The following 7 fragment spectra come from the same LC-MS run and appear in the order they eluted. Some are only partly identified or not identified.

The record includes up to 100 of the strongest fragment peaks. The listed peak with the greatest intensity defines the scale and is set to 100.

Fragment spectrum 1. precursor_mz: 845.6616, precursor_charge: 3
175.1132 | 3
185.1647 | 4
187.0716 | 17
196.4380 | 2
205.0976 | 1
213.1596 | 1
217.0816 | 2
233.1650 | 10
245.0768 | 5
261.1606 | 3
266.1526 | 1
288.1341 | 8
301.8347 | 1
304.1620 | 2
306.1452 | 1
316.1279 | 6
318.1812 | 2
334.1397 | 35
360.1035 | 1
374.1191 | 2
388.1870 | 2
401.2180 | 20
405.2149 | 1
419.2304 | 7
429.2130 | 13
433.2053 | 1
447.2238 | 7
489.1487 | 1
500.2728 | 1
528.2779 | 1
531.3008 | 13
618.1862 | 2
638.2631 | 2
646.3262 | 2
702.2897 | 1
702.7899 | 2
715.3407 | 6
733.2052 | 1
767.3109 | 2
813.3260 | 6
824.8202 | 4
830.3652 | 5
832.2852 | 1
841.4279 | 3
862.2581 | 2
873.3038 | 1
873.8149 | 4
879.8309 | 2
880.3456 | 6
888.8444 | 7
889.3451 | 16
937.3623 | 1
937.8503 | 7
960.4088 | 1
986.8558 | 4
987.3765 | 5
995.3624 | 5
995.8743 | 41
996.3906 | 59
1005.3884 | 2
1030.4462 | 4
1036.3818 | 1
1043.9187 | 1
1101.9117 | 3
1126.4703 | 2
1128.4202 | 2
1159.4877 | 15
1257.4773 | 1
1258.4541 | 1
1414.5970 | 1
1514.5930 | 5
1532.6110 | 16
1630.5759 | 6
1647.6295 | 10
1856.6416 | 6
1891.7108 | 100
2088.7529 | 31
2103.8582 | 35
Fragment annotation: 304.1620 [y2]; 531.3008 [y4]; 266.1526 [y4²⁺]; 646.3262 [y5]; 813.3260 [y6]; 1257.4773 [y10]; 1630.5759 [y13]; 873.3038 [y14²⁺]; 2088.7529 [y17]; 187.0716 [b2]; 334.1397 [b3]; 447.2238 [b4]; 715.3407 [y6-H3PO4]; 1030.4462 [y9-H3PO4]; 1159.4877 [y10-H3PO4]; 702.2897 [y12-H3PO4²⁺]; 1532.6110 [y13-H3PO4]; 1647.6295 [y14-H3PO4]; 1856.6416 [y15-H2O]; 888.8444 [y15-H3PO4²⁺]; 1891.7108 [y16-H3PO4]; 2103.8582 [y18-H3PO4]; 316.1279 [b3-H2O]; 429.2130 [b4-H2O]; 528.2779 [b5-H2O]; 306.1452 [a3]; 419.2304 [a4]; 185.1647 [internal-IV-CO]; 205.0976 [internal-GF]; 213.1596 [internal-IV]; 217.0816 [internal-DE-CO]; 233.1650 [internal-FI-CO]; 245.0768 [internal-DE]; 261.1606 [internal-FI]; 318.1812 [internal-GFI]; 360.1035 [internal-DED]; 374.1191 [internal-EDE]; 489.1487 [internal-DEDE]
Likeliest peptide: EGFIVDEDEEDEAEDS(ph)DARER
Confidence: high
Molecular formula: C98H148N27O50P; Monoisotopic mass: 2533.9606 Da; Intensity explained: 62%; Cleavages seen: 10 of 20; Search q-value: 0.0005; From protein: Transcription elongation factor Spt6 (SMACR_06525, A0A8S8ZCZ9); Location: 59-79; Measured neutral mass: 2533.963 Da

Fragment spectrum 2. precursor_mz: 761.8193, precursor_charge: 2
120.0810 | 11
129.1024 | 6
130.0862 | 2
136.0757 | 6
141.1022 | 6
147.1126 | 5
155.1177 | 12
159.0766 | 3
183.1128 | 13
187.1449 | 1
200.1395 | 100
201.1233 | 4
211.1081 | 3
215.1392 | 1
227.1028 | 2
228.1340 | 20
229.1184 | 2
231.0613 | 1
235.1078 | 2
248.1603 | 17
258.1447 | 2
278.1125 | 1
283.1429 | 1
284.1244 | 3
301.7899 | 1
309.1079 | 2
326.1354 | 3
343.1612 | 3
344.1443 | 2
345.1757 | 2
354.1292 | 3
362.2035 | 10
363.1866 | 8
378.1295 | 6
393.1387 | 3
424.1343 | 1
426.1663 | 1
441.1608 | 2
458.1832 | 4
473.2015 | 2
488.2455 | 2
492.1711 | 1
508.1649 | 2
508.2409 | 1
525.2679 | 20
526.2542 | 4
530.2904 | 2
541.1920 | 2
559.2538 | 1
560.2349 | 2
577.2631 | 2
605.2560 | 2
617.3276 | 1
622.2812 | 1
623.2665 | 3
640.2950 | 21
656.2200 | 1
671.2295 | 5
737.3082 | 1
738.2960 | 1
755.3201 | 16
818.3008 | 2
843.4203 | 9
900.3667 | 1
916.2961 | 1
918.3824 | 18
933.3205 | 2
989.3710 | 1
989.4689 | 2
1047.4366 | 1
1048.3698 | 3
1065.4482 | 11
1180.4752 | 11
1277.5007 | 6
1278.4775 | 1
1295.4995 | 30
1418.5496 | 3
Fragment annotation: 147.1126 [y1]; 248.1603 [y2]; 363.1866 [y3]; 526.2542 [y4]; 640.2950 [y5]; 755.3201 [y6]; 918.3824 [y7]; 1065.4482 [y8]; 1180.4752 [y9]; 1295.4995 [y10]; 228.1340 [b2]; 343.1612 [b3]; 458.1832 [b4]; 605.2560 [b5]; 129.1024 [y1-H2O]; 130.0862 [y1-NH3]; 345.1757 [y3-H2O]; 508.2409 [y4-H2O]; 622.2812 [y5-H2O]; 623.2665 [y5-NH3]; 737.3082 [y6-H2O]; 738.2960 [y6-NH3]; 900.3667 [y7-H2O]; 1047.4366 [y8-H2O]; 1277.5007 [y10-H2O]; 1278.4775 [y10-NH3]; 211.1081 [b2-NH3]; 326.1354 [b3-NH3]; 441.1608 [b4-NH3]; 200.1395 [a2]; 577.2631 [a5]; 201.1233 [internal-ID-CO]; 229.1184 [internal-ID]; 231.0613 [internal-DD]; 278.1125 [internal-NY]; 344.1443 [internal-IDD]; 378.1295 [internal-DDF]; 393.1387 [internal-YDN]; 426.1663 [internal-DFY]; 508.1649 [internal-DNYN(deam)]; 541.1920 [internal-DDFY]; 120.0810 [Imm-F]; 136.0757 [Imm-Y]
Likeliest peptide: NIDDFYDNYN(deam)TK
Confidence: medium
Other candidates: NIDDFYDN(deam)YNTK, very low
These differ only in where the modification sits.
From protein: Clathrin light chain (SMACR_04471, A0A8S8ZYA3); Location: 159-170; Measured neutral mass: 1521.624 Da

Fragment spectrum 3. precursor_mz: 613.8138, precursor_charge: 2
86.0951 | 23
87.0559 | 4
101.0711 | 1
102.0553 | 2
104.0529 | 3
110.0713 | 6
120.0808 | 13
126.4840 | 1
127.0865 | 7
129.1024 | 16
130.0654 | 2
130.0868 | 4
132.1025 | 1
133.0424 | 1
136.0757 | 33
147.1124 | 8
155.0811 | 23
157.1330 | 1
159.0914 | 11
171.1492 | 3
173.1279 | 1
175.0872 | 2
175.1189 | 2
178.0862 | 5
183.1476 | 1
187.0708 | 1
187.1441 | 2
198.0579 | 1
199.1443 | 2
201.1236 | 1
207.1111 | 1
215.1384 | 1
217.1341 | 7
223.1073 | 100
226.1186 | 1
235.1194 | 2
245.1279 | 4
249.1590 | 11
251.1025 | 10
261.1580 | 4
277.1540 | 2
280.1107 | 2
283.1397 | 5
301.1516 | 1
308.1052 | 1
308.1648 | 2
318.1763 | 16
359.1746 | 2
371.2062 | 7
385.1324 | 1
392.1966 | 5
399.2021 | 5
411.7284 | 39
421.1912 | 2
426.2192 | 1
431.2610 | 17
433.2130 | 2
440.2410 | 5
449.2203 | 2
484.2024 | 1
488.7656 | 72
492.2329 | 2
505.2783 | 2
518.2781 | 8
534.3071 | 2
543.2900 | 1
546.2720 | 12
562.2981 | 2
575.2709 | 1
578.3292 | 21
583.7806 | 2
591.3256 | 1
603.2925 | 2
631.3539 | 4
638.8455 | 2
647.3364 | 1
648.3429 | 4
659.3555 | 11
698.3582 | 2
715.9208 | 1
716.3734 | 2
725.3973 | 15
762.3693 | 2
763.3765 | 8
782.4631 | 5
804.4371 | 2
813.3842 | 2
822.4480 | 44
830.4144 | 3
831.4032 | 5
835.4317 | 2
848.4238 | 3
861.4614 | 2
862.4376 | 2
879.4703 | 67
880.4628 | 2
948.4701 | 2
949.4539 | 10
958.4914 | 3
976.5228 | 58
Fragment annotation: 147.1124 [y1]; 261.1580 [y2]; 318.1763 [y3]; 431.2610 [y4]; 578.3292 [y5]; 725.3973 [y6]; 822.4480 [y7]; 411.7284 [y7²⁺]; 879.4703 [y8]; 440.2410 [y8²⁺]; 976.5228 [y9]; 488.7656 [y9²⁺]; 251.1025 [b2]; 129.1024 [y1-H2O]; 130.0868 [y1-NH3]; 301.1516 [y3-NH3]; 862.4376 [y8-NH3]; 223.1073 [a2]; 127.0865 [internal-PG-CO]; 155.0811 [internal-PG]; 217.1341 [internal-PF-CO]; 245.1279 [internal-PF]; 392.1966 [internal-PFF]; 399.2021 [internal-PGPF]; 449.2203 [internal-GPFF]; 505.2783 [internal-PFFL]; 546.2720 [internal-PGPFF]; 562.2981 [internal-PFFLG]; 659.3555 [internal-PGPFFL]; 86.0951 [Imm-L/I]; 87.0559 [Imm-N]; 120.0808 [Imm-F]; 136.0757 [Imm-Y]
Likeliest peptide: SYPGPFFLGNK
Confidence: high
Molecular formula: C60H83N13O15; Monoisotopic mass: 1225.6132 Da; Intensity explained: 78%; Cleavages seen: 9 of 10; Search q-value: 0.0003; From protein: Glutathione S-transferase (SMACR_01241, A0A8S8ZHI3); Location: 237-247; Measured neutral mass: 1225.613 Da

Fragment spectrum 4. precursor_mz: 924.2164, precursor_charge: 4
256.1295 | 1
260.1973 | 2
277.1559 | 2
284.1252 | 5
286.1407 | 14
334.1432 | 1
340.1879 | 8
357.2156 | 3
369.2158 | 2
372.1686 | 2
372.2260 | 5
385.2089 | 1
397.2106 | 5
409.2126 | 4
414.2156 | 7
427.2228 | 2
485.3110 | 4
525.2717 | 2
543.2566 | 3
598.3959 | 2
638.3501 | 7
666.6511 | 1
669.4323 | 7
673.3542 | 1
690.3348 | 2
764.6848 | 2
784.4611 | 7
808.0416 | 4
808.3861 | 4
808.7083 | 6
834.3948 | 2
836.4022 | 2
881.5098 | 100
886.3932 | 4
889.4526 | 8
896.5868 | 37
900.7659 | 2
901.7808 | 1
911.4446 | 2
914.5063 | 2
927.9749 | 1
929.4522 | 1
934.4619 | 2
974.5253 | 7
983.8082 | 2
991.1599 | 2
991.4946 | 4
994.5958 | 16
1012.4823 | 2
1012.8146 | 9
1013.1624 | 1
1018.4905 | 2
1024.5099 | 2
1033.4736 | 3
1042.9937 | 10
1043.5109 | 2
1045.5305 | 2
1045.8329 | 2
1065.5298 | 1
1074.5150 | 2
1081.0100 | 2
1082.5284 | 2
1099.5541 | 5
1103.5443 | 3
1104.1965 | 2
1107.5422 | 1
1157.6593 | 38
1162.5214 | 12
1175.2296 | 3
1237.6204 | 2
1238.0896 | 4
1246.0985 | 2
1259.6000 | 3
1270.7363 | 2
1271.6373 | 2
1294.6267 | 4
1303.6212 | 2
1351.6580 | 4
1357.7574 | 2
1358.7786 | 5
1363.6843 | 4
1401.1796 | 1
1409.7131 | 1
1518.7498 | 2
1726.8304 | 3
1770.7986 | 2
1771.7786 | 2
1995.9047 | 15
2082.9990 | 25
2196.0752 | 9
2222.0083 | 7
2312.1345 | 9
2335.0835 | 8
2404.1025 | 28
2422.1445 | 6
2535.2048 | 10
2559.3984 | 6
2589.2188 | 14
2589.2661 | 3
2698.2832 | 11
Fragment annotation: 372.2260 [y4]; 485.3110 [y5]; 598.3959 [y6]; 669.4323 [y7]; 784.4611 [y8]; 881.5098 [y9]; 994.5958 [y10]; 1157.6593 [y11]; 1270.7363 [y12]; 277.1559 [b2]; 414.2156 [b3]; 543.2566 [b4]; 690.3348 [b5]; 1162.5214 [b9]; 1770.7986 [b14]; 1995.9047 [b16]; 2222.0083 [b18]; 2335.0835 [b19]; 2422.1445 [b20]; 808.0416 [b20³⁺]; 2535.2048 [b21]; 2698.2832 [b22]; 1107.5422 [b28³⁺]; 2404.1025 [b20-H2O]; 1259.6000 [b21-NH3²⁺]; 284.1252 [internal-PDA]; 340.1879 [internal-PEL]; 397.2106 [internal-LPDA]; 427.2228 [internal-PELS]
Likeliest peptide: YLHEFKDNDPMHKDPQPELSIYLPDAIIGAPK as its M+2 isotope
Confidence: high
Molecular formula: C169H255N41O50S; Monoisotopic mass: 3690.8392 Da; Intensity explained: 53%; Cleavages seen: 18 of 31; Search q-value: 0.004; From protein: PH domain-containing protein (SMACR_06313, A0A8S9A2Y7); Location: 337-368; Measured neutral mass: 3692.836 Da (M+2 peak)

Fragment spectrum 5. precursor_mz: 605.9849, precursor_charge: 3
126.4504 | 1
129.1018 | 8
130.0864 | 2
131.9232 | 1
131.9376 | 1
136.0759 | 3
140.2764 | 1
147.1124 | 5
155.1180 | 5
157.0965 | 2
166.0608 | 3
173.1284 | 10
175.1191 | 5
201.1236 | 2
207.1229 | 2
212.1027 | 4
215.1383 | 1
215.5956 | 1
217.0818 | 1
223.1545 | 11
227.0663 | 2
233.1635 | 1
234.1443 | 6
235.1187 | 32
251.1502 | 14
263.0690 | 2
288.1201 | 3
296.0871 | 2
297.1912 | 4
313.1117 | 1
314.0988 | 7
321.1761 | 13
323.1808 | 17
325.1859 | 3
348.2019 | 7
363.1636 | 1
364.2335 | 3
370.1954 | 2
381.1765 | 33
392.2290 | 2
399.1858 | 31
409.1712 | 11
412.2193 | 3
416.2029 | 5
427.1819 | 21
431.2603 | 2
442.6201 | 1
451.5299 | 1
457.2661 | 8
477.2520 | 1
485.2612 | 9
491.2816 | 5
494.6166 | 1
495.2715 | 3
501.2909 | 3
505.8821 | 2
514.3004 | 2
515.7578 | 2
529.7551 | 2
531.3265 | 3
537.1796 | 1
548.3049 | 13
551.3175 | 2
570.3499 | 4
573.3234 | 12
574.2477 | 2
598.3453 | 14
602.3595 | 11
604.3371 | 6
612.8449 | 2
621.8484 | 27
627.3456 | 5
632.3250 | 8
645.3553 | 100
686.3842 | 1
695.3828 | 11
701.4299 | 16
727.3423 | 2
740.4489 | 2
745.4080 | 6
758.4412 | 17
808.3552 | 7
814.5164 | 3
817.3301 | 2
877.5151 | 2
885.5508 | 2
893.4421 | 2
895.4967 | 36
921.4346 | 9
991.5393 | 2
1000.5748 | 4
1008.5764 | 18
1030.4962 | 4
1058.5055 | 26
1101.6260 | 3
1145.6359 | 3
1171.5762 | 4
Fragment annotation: 147.1124 [y1]; 234.1443 [y2]; 321.1761 [y3]; 491.2816 [y5]; 548.3049 [y6]; 645.3553 [y7]; 323.1808 [y7²⁺]; 758.4412 [y8]; 895.4967 [y9]; 1008.5764 [y10]; 1145.6359 [y11]; 573.3234 [y11²⁺]; 621.8484 [y12²⁺]; 695.3828 [y13²⁺]; 227.0663 [b2]; 314.0988 [b3]; 427.1819 [b4]; 574.2477 [b5]; 808.3552 [b7]; 921.4346 [b8]; 1058.5055 [b9]; 529.7551 [b9²⁺]; 1171.5762 [b10]; 129.1018 [y1-H2O]; 130.0864 [y1-NH3]; 627.3456 [y7-H2O]; 612.8449 [y12-H2O²⁺]; 686.3842 [y13-H2O²⁺]; 296.0871 [b3-H2O]; 409.1712 [b4-H2O]; 399.1858 [a4]; 173.1284 [internal-SI-CO]; 201.1236 [internal-SI]; 207.1229 [internal-PH-CO]; 212.1027 [internal-PGG]; 223.1545 [internal-HI-CO]; 235.1187 [internal-PH]; 251.1502 [internal-HI]; 325.1859 [internal-LPGG]; 348.2019 [internal-PHI]; 364.2335 [internal-IHL]; 412.2193 [internal-PGGIS]; 485.2612 [internal-PHIH]; 495.2715 [internal-IFPH]; 501.2909 [internal-HIHL]; 598.3453 [internal-PHIHL]
Likeliest peptide: (pyro)-EDSIFPHIHLPGGISSK
Confidence: medium
Measured neutral mass: 1814.933 Da

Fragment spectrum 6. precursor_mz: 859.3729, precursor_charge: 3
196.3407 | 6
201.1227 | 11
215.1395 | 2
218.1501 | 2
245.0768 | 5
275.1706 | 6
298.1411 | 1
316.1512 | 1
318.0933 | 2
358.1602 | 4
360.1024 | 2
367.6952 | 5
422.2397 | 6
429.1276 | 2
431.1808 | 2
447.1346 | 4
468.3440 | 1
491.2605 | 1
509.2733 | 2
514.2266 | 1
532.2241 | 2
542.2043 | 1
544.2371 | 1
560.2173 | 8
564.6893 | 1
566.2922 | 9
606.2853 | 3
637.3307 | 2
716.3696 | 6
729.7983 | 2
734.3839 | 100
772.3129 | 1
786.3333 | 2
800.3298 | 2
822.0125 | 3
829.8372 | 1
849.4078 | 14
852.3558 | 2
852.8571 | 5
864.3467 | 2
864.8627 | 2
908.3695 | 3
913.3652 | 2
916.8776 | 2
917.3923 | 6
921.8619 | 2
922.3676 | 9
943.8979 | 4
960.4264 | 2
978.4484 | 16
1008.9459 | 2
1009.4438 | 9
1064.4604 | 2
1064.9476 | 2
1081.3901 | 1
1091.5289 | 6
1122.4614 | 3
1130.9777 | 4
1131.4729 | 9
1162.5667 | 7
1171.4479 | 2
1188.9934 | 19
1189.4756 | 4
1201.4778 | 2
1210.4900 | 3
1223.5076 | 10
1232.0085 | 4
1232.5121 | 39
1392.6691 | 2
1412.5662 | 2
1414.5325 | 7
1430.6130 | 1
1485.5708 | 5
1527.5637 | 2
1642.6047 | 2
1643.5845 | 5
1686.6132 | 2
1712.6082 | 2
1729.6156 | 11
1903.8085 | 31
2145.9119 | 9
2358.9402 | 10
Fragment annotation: 218.1501 [y2]; 275.1706 [y3]; 422.2397 [y4]; 509.2733 [y5]; 566.2922 [y6]; 637.3307 [y7]; 734.3839 [y8]; 367.6952 [y8²⁺]; 849.4078 [y9]; 978.4484 [y10]; 1091.5289 [y11]; 1162.5667 [y12]; 1430.6130 [y14]; 852.3558 [y16²⁺]; 916.8776 [y17²⁺]; 1903.8085 [y18]; 1008.9459 [y19²⁺]; 2145.9119 [y20]; 1130.9777 [y21²⁺]; 1232.0085 [y23²⁺]; 201.1227 [b2]; 316.1512 [b3]; 431.1808 [b4]; 560.2173 [b5]; 1414.5325 [b12]; 1485.5708 [b13]; 2358.9402 [b22]; 491.2605 [y5-H2O]; 716.3696 [y8-H2O]; 960.4264 [y10-H2O]; 908.3695 [y17-NH3²⁺]; 943.8979 [y18-NH3²⁺]; 1064.4604 [y20-H2O²⁺]; 1064.9476 [y20-NH3²⁺]; 1122.4614 [y21-NH3²⁺]; 1223.5076 [y23-NH3²⁺]; 298.1411 [b3-H2O]; 542.2043 [b5-H2O]; 532.2241 [a5]; 215.1395 [internal-IT]; 245.0768 [internal-DE]; 318.0933 [internal-SDD]; 358.1602 [internal-DEL]; 360.1024 [internal-DDE]; 447.1346 [internal-SDDE]; 1131.4729 [y21²⁺+i]
Likeliest peptide: ISDDELAEC(cam)ITEAIEDPAGSFGAK and a calcium ion in place of two protons (+37.947 Da), position not fixed by the fragments
Confidence: fairly high
Measured neutral mass: 2575.097 Da

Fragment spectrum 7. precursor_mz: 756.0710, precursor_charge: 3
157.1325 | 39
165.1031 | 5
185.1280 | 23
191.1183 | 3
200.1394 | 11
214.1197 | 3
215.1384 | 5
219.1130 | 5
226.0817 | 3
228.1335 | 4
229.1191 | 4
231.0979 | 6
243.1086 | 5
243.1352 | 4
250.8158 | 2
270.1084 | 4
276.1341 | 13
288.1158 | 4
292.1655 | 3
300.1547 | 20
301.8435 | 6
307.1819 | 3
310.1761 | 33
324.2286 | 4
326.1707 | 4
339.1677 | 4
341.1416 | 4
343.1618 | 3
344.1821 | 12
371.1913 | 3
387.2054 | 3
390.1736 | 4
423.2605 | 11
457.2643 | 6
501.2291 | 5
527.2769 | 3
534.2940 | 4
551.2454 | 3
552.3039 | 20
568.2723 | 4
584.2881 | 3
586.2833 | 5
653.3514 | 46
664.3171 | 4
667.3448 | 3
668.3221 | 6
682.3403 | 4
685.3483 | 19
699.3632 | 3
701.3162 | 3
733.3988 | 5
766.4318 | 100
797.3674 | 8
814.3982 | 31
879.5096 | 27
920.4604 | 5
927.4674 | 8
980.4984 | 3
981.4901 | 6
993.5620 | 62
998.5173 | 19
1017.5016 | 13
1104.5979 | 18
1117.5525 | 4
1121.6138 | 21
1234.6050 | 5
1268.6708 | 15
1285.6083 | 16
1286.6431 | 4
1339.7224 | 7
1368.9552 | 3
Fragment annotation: 310.1761 [y2]; 423.2605 [y3]; 552.3039 [y4]; 653.3514 [y5]; 766.4318 [y6]; 879.5096 [y7]; 993.5620 [y8]; 1121.6138 [y9]; 1268.6708 [y10]; 1339.7224 [y11]; 185.1280 [b2]; 300.1547 [b3]; 371.1913 [b4]; 586.2833 [b6]; 685.3483 [b7]; 814.3982 [b8]; 927.4674 [b9]; 998.5173 [b10]; 292.1655 [y2-H2O]; 534.2940 [y4-H2O]; 1104.5979 [y9-NH3]; 568.2723 [b6-H2O]; 667.3448 [b7-H2O]; 668.3221 [b7-NH3]; 797.3674 [b8-NH3]; 980.4984 [b10-H2O]; 981.4901 [b10-NH3]; 157.1325 [a2]; 191.1183 [internal-AF-CO]; 200.1394 [internal-NI-CO]; 214.1197 [internal-NV]; 215.1384 [internal-LT]; 219.1130 [internal-AF]; 228.1335 [internal-NI]; 229.1191 [internal-LD]; 231.0979 [internal-TE]; 243.1086 [internal-QN]; 243.1352 [internal-EL]; 270.1084 [internal-DAT-H2O]; 276.1341 [internal-FQ]; 288.1158 [internal-DAT]; 326.1707 [internal-LTE-H2O]; 343.1618 [internal-NVE]; 344.1821 [internal-LTE]; 390.1736 [internal-FQN]; 457.2643 [internal-ILTE]
Likeliest peptide: ALDATNVELAFQNILTEIYK
Confidence: high
Molecular formula: C103H164N24O33; Monoisotopic mass: 2265.1893 Da; Intensity explained: 85%; Cleavages seen: 16 of 19; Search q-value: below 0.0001; From protein: Uncharacterized protein (SMACR_06207, A0A8S8ZUM5); Location: 153-172; Measured neutral mass: 2265.191 Da

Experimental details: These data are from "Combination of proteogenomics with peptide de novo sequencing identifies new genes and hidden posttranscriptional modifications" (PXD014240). The sample was sourced from Sordaria macrospora. The sample: strain: R19027 (wild type); genotype: wild type; genome: PRJNA391581; material: mycelium; time: 7 days; medium: BMM liquid medium; method: trypsin digestion, pH 8. Digest: trypsin.